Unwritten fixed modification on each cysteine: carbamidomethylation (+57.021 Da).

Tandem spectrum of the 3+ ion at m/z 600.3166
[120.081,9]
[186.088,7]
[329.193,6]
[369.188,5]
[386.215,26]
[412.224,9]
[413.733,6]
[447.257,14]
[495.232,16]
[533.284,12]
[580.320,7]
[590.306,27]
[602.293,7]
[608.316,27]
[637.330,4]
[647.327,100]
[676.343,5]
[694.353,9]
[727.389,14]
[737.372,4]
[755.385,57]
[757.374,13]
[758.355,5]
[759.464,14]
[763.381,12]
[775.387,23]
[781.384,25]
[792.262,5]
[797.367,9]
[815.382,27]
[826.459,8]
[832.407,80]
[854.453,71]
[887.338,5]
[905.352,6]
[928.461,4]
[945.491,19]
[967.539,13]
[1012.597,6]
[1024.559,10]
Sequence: TQQHIFVLGQGGFGGPR
Certainty: 0.99
Chemical formula: C81H123N25O22; Precursor mass error: +0.3 ppm; Backbone bonds with an ion: 11 of 16; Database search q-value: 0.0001; Protein: Peroxisomal multifunctional enzyme type 2 (LOC113504311, A0A7E5WQC5); Position in protein: 440-456; Taxon: Trichoplusia ni; Precursor neutral mass: 1797.928 Da
Labelled peaks: imm F at 120.081, int. GQ at 186.088, y3+ at 329.193, y4-NH3+ at 369.188, y4+ at 386.215, b4+ at 495.232, y5+ at 533.284, a5+ at 580.320, y6+ at 590.306, b5+ at 608.316, y7+ at 647.327, a6+ at 727.389, b6-H2O+ at 737.372, b6+ at 755.385, y8-NH3+ at 758.355, y8+ at 775.387, y9-NH3+ at 815.382, a7+ at 826.459, y9+ at 832.407, b7+ at 854.453, y10-NH3+ at 928.461, y10+ at 945.491, b8+ at 967.539, b9+ at 1024.559

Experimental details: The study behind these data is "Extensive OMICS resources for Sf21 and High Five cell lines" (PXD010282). Species in the dataset: Spodoptera frugiperda and Trichoplusia ni. Protease: trypsin. Where isotope peaks gave a fragment's charge, it was converted to its singly charged m/z.